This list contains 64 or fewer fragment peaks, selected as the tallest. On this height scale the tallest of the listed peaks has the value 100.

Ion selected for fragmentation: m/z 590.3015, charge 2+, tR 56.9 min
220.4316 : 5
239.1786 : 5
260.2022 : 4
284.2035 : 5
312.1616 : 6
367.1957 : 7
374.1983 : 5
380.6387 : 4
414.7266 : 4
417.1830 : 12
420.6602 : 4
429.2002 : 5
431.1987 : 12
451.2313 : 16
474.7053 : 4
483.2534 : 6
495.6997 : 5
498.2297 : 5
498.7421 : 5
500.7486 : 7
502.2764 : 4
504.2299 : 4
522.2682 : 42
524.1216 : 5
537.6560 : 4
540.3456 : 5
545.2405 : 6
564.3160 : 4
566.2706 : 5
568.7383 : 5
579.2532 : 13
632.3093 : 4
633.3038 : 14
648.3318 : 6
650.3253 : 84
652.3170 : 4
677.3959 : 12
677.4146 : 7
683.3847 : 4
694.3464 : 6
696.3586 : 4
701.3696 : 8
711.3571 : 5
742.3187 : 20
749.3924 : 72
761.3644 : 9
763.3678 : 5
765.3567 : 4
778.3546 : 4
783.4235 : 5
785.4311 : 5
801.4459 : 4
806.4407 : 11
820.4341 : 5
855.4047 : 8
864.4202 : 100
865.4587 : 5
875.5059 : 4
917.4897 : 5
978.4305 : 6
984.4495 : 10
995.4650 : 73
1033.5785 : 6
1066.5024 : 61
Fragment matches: int. AMDV 417.1830 | b4 431.1987 | y3 451.2313 | y8++ 498.2297 | y4 522.2682 | y5-H2O 632.3093 | y5-NH3 633.3038 | y5 650.3253 | b7-H2O 711.3571 | y6 749.3924 | y7 864.4202 | y8-NH3 978.4305 | y8 995.4650 | y9 1066.5024
Plausible peptides:
1. LAMDVQAFER (confidence 0.99)
Modified residues: none
Calculated mass: 1178.5754 Da
Mass error: +11.1 ppm
Explained intensity: 63%
Bonds covered: 7 of 9
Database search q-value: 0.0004
From protein: cAMP-dependent protein kinase type II-beta regulatory subunit (PRKAR2B, P31323)
Order not shown by the fragments: F8-R10

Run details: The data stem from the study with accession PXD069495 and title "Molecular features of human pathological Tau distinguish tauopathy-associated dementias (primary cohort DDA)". Sample from Homo sapiens. Sample details: material: cerebral cortex; clinical group: Alzheimer disease; extract: sarkosyl-insoluble fraction. The proteins had been digested by trypsin. Instrument | timsTOF Pro.